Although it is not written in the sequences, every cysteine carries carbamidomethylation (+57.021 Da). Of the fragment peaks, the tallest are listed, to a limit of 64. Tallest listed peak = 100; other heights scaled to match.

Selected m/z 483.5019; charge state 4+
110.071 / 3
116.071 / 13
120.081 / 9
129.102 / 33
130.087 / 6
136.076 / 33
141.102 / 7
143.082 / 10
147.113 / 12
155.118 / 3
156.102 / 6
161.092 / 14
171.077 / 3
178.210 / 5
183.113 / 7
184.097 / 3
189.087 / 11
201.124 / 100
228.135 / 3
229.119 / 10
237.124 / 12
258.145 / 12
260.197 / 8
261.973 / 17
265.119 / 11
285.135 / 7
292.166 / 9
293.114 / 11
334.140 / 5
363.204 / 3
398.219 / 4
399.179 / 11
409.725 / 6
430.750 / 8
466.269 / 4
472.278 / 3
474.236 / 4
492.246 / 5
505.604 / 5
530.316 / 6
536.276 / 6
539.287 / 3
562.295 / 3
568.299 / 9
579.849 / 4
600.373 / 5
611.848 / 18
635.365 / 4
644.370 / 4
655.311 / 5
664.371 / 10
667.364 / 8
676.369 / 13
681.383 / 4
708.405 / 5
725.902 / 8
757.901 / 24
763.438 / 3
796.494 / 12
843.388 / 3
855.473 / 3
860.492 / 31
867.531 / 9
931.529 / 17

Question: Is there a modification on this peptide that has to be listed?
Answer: Yes, it carries oxidation on M14.

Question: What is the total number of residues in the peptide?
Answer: It contains 16 residues.

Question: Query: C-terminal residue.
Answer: K, that is, lysine.

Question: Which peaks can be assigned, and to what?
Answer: 129.10 (y1-H2O), 130.09 (y1-NH3), 136.08 (immonium Y), 147.11 (y1), 161.09 (int(ST-CO)), 171.08 (int(ST-H2O)), 189.09 (int(ST)), 201.12 (a2), 229.12 (b2), 237.12 (int(TY-CO)), 258.15 (int(KE)), 260.20 (y2), 265.12 (int(TY)), 292.17 (int(YK)), 293.11 (int(YE)), 363.20 (int(YKA)), 430.75 (y7^2+), 466.27 (y8^2+), 472.28 (y4-CH4SO), 492.25 (int(EYKA)), 505.60 (y12^3+), 530.32 (y9^2+), 536.28 (y4), 539.29 (y13^3+), 568.30 (y14^3+), 579.85 (y10-CH4SO^2+), 600.37 (y5-CH4SO), 611.85 (y10^2+), 644.37 (y11-CH4SO^2+), 664.37 (y5), 667.36 (y11-H2O^2+), 676.37 (y11^2+), 725.90 (y12-CH4SO^2+), 757.90 (y12^2+), 763.44 (y6), 796.49 (y7-CH4SO), 860.49 (y7), 867.53 (y8-CH4SO), 931.53 (y8)

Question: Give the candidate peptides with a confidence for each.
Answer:
  DLSTYEYKAPVKEM[+15.9949]LK (almost certain)

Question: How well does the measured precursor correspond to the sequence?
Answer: The expected m/z is 483.5012, making the error +1.4 ppm.

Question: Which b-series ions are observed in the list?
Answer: b2.

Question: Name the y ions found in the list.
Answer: y1, y2, y4, y5, y6, y7, y8, y9, y10, y11, y12, y13 and y14.